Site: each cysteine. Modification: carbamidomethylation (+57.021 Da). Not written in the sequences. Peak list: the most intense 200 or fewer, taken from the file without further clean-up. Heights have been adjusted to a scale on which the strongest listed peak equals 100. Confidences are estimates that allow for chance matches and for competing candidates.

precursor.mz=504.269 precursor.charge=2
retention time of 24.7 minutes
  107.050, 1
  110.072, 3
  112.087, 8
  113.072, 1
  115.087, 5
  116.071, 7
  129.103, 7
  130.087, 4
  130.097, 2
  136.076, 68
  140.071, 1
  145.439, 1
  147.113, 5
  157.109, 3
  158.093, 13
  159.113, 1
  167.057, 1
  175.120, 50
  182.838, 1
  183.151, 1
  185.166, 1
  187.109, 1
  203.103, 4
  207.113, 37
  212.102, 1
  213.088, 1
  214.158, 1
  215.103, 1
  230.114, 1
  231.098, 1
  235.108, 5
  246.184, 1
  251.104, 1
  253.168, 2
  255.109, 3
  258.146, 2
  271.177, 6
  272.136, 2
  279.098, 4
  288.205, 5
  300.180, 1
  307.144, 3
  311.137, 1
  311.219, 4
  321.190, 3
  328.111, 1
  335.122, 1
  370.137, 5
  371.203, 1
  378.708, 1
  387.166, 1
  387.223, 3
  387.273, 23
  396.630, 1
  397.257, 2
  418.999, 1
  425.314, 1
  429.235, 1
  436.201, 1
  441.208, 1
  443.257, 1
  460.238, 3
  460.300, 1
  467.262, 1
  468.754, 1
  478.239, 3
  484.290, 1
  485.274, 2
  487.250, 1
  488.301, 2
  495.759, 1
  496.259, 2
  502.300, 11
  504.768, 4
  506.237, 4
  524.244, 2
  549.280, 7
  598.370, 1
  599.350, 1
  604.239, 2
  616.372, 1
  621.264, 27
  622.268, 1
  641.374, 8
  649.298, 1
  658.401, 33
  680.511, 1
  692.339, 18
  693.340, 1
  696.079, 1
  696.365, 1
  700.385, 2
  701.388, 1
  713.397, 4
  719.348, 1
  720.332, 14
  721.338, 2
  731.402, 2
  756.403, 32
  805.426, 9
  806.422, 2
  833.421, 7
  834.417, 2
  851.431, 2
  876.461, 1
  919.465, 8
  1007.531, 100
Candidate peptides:
- AYDRDVLR, probability 99%
Molecular formula: C43H70N14O14; Calculated monoisotopic mass: 1006.5196 Da; Share of listed intensity explained: 81%; Protein match: V-type ATP synthase subunit E (atpE, A0A0B7GQ60); Position in protein: 98-105; Stretches of unproven order: none
Peak identities: y1 (175.120), y2 (288.205), y3 (387.273), y4 (502.300), y5 (658.401), y7^2 (468.754), b2 (235.108), b4 (506.237), b5 (621.264), b5^2 (311.137), b6 (720.332), b7 (833.421), y1-H2O (157.109), y1-NH3 (158.093), y2-NH3 (271.177), y4-H2O (484.290), y4-NH3 (485.274), y5-NH3 (641.374), y5-NH3^2 (321.190), y6-NH3 (756.403), y6-NH3^2 (378.708), y7-NH3 (919.465), y7-NH3^2 (460.238), b5-NH3 (604.239), a2 (207.113), a4 (478.239), a6 (692.339), a7 (805.426), precursor-NH3^2 (495.759), precursor (1007.531), internal DV-CO (187.109), internal DV (215.103), internal YD-CO (251.104), internal DR (272.136), internal YD (279.098), internal RDV (371.203), internal DRD (387.166), immonium R-NH3 (112.087), immonium Y (136.076), b5 iso1 (622.268), a6 iso1 (693.340), b6 iso1 (721.338), b7 iso1 (834.417)

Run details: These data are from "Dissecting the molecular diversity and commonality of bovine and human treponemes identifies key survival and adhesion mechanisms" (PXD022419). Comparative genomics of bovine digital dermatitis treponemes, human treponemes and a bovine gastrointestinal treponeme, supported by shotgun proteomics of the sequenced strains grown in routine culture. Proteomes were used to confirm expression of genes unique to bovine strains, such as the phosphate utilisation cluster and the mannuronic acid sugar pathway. Digestion: trypsin. Spectra from Q Exactive.